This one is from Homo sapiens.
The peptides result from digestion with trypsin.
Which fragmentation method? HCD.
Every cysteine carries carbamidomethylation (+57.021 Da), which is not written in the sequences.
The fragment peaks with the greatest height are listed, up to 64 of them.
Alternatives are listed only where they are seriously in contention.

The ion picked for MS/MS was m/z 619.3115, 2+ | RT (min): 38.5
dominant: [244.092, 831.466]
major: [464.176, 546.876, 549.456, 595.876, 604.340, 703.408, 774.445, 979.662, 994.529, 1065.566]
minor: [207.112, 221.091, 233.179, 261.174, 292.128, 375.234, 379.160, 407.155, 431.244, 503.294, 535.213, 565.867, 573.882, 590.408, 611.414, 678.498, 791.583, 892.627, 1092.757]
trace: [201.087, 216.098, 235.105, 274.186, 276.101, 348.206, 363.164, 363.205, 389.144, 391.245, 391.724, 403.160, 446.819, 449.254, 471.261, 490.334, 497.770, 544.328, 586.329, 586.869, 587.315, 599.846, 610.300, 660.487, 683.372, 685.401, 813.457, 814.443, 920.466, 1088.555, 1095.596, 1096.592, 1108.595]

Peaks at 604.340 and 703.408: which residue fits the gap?
The gap is 99.068, which matches valine (V), residue mass 99.068.

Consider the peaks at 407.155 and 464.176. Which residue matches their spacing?
The gap equals 57.021 and corresponds to glycine (G), which has a residue mass of 57.021.

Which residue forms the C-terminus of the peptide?
Arginine, i.e. R.

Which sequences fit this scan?
(carb)-EAYGAVTQTVR [99%]

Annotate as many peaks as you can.
274.186 = y2+, 375.234 = y3+, 503.294 = y4+, 604.340 = y5+, 703.408 = y6+, 774.445 = y7+, 831.466 = y8+, 994.529 = y9+, 497.770 = y9++, 1065.566 = y10+, 244.092 = b2+, 407.155 = b3+, 464.176 = b4+, 535.213 = b5+, 586.329 = y5-H2O+, 587.315 = y5-NH3+, 685.401 = y6-H2O+, 813.457 = y8-H2O+, 814.443 = y8-NH3+, 389.144 = b3-H2O+, 216.098 = a2+, 379.160 = a3+, 610.300 = parent-H2O++, 207.112 = int AY-CO, 221.091 = int YG, 235.105 = int AY, 292.128 = int AYG, 363.164 = int AYGA

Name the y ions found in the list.
y2, y3, y4, y5, y6, y7, y8, y9 and y10.